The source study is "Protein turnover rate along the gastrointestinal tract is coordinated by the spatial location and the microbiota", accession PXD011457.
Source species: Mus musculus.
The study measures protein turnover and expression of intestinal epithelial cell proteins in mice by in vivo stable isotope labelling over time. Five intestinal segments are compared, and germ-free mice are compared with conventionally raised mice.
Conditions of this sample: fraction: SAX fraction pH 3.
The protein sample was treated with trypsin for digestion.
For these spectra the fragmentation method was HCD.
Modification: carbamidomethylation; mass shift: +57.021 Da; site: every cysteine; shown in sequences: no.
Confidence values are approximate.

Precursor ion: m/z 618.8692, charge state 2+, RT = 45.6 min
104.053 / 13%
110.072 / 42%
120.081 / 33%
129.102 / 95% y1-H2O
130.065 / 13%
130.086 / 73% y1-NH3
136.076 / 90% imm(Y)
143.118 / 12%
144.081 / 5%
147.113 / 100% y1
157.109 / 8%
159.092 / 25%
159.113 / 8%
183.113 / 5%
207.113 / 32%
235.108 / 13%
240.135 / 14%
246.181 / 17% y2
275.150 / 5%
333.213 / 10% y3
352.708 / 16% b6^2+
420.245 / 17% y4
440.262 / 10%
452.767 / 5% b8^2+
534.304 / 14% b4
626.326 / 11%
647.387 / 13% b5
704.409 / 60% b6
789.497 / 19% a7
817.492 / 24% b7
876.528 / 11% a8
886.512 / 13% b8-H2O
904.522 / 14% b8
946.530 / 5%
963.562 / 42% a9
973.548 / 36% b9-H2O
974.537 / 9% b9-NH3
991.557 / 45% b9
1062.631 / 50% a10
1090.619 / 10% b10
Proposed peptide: RYLTIGLSSVK (confidence 0.99)
PTMs: none
Formula: C56H97N15O16
Theoretical neutral mass: 1235.7238 Da
Explained intensity: 76%
Bond coverage: 7 of 10
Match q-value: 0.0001
Protein: Alpha-1,3-mannosyl-glycoprotein 4-beta-N-acetylglucosaminyltransferase C (Mgat4c, Q9D306)
Location: 99-109
Taxon: Mus musculus
Order not fixed by the main ion series: R1-T4